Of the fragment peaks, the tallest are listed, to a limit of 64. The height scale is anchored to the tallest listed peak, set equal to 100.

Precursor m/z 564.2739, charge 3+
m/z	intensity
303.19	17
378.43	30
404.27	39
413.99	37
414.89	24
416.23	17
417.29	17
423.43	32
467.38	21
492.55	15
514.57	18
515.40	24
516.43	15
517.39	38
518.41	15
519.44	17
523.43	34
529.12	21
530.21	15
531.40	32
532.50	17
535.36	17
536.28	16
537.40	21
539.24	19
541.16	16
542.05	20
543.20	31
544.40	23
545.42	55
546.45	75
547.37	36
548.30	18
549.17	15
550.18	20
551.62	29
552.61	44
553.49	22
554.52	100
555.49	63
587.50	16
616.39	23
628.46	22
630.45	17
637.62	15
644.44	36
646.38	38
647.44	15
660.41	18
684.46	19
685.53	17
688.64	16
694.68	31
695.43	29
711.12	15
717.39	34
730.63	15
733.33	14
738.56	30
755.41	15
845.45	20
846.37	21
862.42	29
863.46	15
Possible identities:
#1 SQSDLDSIQAEITQR [very strong]
PTMs: none
Calculated monoisotopic mass: 1689.8170 Da
Precursor error: -10.1 ppm
Bonds covered: 9 of 14
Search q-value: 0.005
Precursor neutral mass: 1689.800 Da
Specificity: one end was not made by the enzyme
Assigned peaks: y2+ or b3+ 303.19; y3+ 404.27; y7++ 423.43; y4+ 517.39; y4+ M+1 518.41; b10++ or y9++ 523.43; b5+ 531.40; y11++ 637.62; b12++ 644.44; y5+ 646.38; y5+ M+1 647.44; y12++ or b13++ 694.68; y6+ 717.39; b7+ 733.33; y13++ 738.56; y7+ 845.45; b8+ 846.37

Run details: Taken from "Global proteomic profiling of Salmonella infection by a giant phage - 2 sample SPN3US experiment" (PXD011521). The peptides result from digestion with trypsin. Data were collected on LTQ Orbitrap Velos. Fragment m/z values are accurate only to about 0.5.